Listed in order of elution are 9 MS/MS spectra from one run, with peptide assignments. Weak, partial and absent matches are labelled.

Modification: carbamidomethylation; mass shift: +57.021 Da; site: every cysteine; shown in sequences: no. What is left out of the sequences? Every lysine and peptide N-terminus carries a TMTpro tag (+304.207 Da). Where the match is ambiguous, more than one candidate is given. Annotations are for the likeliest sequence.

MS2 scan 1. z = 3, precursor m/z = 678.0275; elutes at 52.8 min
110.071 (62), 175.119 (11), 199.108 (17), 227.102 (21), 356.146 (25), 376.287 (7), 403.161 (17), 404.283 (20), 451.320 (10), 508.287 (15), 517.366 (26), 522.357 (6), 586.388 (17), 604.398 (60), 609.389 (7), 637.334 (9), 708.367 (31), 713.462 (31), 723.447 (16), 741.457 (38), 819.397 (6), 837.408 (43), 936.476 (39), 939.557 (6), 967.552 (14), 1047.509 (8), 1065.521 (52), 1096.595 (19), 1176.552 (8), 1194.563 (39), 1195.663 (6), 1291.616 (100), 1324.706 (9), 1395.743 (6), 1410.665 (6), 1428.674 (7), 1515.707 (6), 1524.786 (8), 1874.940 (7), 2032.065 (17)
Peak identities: 110.07 -> imm(H), 175.12 -> y1, 199.11 -> internal PE-CO, 227.10 -> internal PE, 356.15 -> internal PEE, 376.29 -> a1, 404.28 -> b1, 508.29 -> y4, 517.37 -> b2, 586.39 -> b3-H2O, 604.40 -> b3, 637.33 -> y5, 708.37 -> y6, 713.46 -> a4, 723.45 -> b4-H2O, 741.46 -> b4, 819.40 -> y7-H2O, 837.41 -> y7, 936.48 -> y8, 939.56 -> a6, 967.55 -> b6, 1047.51 -> y9-H2O, 1065.52 -> y9, 1096.60 -> b7, 1176.55 -> y10-H2O, 1194.56 -> y10, 1195.66 -> b8, 1291.62 -> y11, 1324.71 -> b9, 1395.74 -> b10, 1410.67 -> y12-H2O, 1428.67 -> y12, 1515.71 -> y13, 1524.79 -> b11, 2032.07 -> parent
Best candidate: VLSHPEEVEAEAVYR [99%]
Mods: only the fixed ones
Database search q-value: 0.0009
Protein: Dihydropyrimidinase-related protein 4 (Dpysl4, Q62951)

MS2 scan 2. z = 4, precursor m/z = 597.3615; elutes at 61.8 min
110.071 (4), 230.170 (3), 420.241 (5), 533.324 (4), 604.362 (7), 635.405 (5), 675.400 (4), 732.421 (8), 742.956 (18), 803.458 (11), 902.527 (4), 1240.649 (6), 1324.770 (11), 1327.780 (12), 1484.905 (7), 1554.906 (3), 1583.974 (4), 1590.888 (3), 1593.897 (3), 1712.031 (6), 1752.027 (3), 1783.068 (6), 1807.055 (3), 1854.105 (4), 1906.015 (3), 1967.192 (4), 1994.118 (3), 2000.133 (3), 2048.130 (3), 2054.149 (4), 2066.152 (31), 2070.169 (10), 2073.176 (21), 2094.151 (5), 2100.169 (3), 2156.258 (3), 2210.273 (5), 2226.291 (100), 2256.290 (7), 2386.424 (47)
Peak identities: nothing assigned
Best candidate: unknown

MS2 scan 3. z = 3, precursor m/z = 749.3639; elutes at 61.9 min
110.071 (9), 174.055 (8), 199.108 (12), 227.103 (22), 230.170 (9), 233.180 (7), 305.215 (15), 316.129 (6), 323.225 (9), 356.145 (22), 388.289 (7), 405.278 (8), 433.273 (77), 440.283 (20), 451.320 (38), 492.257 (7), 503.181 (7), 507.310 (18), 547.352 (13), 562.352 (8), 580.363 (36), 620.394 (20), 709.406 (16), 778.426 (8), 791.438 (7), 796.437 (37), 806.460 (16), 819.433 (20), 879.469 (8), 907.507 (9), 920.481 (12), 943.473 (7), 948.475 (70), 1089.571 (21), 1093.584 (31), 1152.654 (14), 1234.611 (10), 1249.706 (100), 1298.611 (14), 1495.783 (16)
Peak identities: 199.11 -> internal EP-CO, 227.10 -> internal EP, 305.22 -> cleaved tag, 316.13 -> internal PW[Dioxidation], 356.15 -> internal EPE, 405.28 -> a1, 433.27 -> b1, 451.32 -> y1, 503.18 -> internal PEEM[Oxidation], 562.35 -> y2-H2O, 580.36 -> y2, 709.41 -> y3, 778.43 -> y4-H2O, 791.44 -> a4, 796.44 -> y4, 819.43 -> b4, 879.47 -> y5-CH4SO, 920.48 -> a5, 943.47 -> y5, 948.48 -> b5, 1234.61 -> y8-CH4SO, 1298.61 -> y8
Best candidate: QPW[Dioxidation]AEPEEM[Oxidation]SEEK [85%] / none of these [15%]
Mods: dioxidation on W3 and oxidation on M9
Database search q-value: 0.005
Protein: Vesicular glutamate transporter 1 (Slc17a7, Q62634)

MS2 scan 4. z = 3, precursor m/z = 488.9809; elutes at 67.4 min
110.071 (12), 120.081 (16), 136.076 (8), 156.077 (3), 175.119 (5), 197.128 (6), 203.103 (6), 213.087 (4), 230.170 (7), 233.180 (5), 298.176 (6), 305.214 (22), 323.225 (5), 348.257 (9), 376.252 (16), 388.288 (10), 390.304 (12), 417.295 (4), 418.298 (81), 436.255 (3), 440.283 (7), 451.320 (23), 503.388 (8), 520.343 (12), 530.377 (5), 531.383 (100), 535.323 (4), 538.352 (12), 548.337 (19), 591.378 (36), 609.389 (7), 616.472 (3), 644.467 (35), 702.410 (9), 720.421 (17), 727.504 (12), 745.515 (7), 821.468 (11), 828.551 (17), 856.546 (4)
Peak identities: nothing assigned
Best candidate: none found

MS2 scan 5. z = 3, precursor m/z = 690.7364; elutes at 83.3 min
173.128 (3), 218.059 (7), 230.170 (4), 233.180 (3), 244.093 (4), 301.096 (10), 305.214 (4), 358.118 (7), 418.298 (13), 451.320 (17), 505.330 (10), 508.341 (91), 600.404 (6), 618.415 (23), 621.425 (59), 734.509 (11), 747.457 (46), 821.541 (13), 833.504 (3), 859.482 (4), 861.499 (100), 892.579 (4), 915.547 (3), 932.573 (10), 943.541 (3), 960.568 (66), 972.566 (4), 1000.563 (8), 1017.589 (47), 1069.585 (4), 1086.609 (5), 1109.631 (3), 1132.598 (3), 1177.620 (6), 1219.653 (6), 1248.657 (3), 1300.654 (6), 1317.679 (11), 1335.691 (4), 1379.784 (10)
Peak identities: 218.06 -> internal GC, 244.09 -> internal EN, 305.21 -> cleaved tag, 418.30 -> b1, 451.32 -> y1, 505.33 -> b2, 508.34 -> y2, 600.40 -> b3-H2O, 618.42 -> b3, 621.43 -> y3, 734.51 -> y4, 747.46 -> b4, 821.54 -> y5, 833.50 -> a5, 861.50 -> b5, 892.58 -> y6, 932.57 -> a6, 943.54 -> b6-NH3, 960.57 -> b6, 1000.56 -> b7-NH3, 1017.59 -> b7, 1109.63 -> y8, 1177.62 -> b8, 1248.66 -> b9, 1317.68 -> b10-H2O, 1335.69 -> b10
Best candidate: ISLENVGCASLIGK with an M+1 precursor [99%]
Mods: only the fixed ones
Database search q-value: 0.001
Protein: Protein phosphatase Mn(2+)-dependent 1K (Ppm1k, A6K136)

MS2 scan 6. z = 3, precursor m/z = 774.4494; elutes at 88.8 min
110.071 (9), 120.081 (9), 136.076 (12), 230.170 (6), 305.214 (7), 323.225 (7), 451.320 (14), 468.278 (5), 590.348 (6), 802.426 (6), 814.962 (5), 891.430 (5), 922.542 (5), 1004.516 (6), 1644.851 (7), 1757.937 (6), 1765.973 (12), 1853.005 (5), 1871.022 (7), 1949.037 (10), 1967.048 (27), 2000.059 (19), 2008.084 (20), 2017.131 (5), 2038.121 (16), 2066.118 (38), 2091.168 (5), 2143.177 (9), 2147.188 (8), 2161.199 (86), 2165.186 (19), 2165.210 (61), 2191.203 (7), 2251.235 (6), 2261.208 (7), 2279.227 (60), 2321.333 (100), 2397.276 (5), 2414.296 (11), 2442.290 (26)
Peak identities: nothing assigned
Best candidate: none found

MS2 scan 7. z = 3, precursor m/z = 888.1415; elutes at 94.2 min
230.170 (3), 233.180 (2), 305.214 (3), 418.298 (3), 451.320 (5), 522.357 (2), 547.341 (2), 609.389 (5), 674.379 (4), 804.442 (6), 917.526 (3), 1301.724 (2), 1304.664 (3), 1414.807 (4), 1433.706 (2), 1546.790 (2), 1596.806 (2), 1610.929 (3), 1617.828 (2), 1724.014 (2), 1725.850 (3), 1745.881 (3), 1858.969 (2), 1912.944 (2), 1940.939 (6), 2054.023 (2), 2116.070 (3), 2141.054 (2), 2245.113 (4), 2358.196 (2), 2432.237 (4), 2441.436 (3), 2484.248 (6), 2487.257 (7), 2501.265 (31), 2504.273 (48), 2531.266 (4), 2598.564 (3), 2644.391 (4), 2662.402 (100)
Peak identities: 305.21 -> cleaved tag, 418.30 -> b1, 451.32 -> y1, 522.36 -> y2, 547.34 -> b2, 609.39 -> y3, 804.44 -> b4, 917.53 -> b5, 1433.71 -> y10, 1546.79 -> y11, 1596.81 -> b11, 1617.83 -> y12, 1725.85 -> b12, 1745.88 -> y13, 1858.97 -> y14, 1912.94 -> a14, 1940.94 -> b14, 2054.02 -> b15, 2116.07 -> y16, 2141.05 -> b16, 2245.11 -> y17, 2662.40 -> parent
Best candidate: LEQEIQALESEESQISAK with a sodium ion in place of a proton (+21.982 Da); the site is not settled [90%]

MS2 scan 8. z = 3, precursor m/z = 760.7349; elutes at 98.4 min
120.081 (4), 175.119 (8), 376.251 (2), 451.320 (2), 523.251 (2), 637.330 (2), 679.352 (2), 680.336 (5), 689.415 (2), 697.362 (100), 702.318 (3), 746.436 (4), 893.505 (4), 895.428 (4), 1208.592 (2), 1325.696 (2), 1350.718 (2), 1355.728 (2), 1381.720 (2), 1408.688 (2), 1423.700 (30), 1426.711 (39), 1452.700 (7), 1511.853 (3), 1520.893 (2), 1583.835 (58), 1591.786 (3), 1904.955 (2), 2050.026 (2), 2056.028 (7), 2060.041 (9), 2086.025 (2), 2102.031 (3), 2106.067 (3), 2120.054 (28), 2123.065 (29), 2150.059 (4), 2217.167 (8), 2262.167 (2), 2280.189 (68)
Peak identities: 120.08 -> imm(F), 175.12 -> y1, 376.25 -> b1, 523.25 -> internal PPQAE, 679.35 -> y6-H2O, 680.34 -> y6-NH3, 689.42 -> b4, 697.36 -> y6, 746.44 -> b5, 893.51 -> b6, 1583.84 -> b13, 1591.79 -> y15, 1904.96 -> y18, 2106.07 -> b18, 2280.19 -> parent
Best candidate: AALEGFLAALQGDPPQAER with a sodium ion in place of a proton (+21.982 Da) (unlocalised) [40%] / none of these [60%]

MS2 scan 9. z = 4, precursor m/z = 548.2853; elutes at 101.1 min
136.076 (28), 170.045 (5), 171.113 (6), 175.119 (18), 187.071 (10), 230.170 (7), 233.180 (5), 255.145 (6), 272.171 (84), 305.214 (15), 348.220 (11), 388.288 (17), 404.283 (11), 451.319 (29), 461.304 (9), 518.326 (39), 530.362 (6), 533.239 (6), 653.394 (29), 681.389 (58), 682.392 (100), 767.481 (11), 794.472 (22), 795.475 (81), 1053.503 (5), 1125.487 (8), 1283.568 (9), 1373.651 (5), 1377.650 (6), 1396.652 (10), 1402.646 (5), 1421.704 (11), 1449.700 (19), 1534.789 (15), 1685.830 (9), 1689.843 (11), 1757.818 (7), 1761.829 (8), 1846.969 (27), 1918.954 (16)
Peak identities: 136.08 -> imm(Y), 171.11 -> internal LG, 175.12 -> y1, 255.15 -> y2-NH3, 272.17 -> y2, 305.21 -> cleaved tag, 404.28 -> b1, 461.30 -> b2, 518.33 -> b3, 653.39 -> a4, 681.39 -> b4, 794.47 -> b5, 1283.57 -> y12, 1396.65 -> y13, 1421.70 -> a11, 1449.70 -> b11, 1918.95 -> b16
Best candidate: VGGYILGEFGNLIAGDPR plus a calcium ion in place of two protons (+37.947 Da), site not determined [90%]

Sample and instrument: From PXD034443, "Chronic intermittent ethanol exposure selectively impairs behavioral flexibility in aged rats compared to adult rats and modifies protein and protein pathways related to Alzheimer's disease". Species sampled: Rattus norvegicus. Experimental condition: material: hippocampus; time: aged (70 weeks old at start); tmt mix: ethanol gavage and water gavage rats; fraction: 14. Digestion enzyme: trypsin. Spectra were acquired on Q Exactive HF.